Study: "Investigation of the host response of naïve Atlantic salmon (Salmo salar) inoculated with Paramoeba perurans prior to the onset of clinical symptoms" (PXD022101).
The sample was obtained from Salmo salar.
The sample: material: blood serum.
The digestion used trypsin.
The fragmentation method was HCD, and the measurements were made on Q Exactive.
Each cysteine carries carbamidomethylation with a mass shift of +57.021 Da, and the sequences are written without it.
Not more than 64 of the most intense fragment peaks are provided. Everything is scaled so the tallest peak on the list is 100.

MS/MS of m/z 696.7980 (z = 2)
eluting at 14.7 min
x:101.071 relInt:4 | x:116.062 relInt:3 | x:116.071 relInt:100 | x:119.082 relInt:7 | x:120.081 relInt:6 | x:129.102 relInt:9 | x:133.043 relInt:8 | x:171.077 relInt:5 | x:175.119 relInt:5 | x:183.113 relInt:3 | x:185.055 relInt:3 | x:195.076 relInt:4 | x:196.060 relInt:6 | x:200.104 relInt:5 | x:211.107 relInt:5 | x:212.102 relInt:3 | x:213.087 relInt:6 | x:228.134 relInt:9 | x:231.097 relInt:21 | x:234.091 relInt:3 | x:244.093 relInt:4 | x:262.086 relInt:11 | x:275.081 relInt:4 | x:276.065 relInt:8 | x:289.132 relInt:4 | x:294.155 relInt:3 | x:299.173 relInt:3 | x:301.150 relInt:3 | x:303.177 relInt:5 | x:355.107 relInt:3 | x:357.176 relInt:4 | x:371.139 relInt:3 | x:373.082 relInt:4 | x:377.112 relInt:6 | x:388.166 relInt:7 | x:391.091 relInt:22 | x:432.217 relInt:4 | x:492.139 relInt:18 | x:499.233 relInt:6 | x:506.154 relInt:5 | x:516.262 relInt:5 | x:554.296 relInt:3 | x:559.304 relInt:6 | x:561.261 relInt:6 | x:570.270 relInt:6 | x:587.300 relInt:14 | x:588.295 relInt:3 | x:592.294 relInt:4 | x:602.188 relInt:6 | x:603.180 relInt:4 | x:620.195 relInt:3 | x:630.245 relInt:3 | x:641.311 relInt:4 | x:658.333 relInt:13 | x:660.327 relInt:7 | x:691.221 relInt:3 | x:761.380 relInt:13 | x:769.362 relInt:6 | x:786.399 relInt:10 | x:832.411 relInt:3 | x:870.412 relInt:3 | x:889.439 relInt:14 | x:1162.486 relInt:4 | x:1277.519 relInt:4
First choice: KCNLAAQTCDDP
Probability: 99%
Modifications: only the fixed ones
Calculated mass: 1391.5810 Da
Mass error: +0.4 ppm
Intensity explained: 67%
Cleavages seen: 8 of 11
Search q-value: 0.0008
Order not fixed by the main ion series: K1-C2, N3-L4, C9-D10
Explained peaks: y1 (116.071) | y2 (231.097) | y4 (506.154) | b2 (289.132) | b4 (516.262) | b5 (587.300) | b6 (658.333) | b7 (786.399) | b10 (1162.486) | b11 (1277.519) | y2-H2O (213.087) | b4-NH3 (499.233) | b5-NH3 (570.270) | b6-NH3 (641.311) | b7-NH3 (769.362) | b8-NH3 (870.412) | a5 (559.304) | internal-AQ (200.104) | internal-NL (228.134) | internal-TC-CO (234.091) | internal-TC (262.086) | internal-CN (275.081) | internal-CD (276.065) | internal-NLA (299.173) | internal-AQT (301.150) | internal-TCD (377.112) | internal-CNL (388.166) | internal-CDD (391.091) | internal-TCDD (492.139) | Q immonium (101.071) | C(cam) immonium (133.043)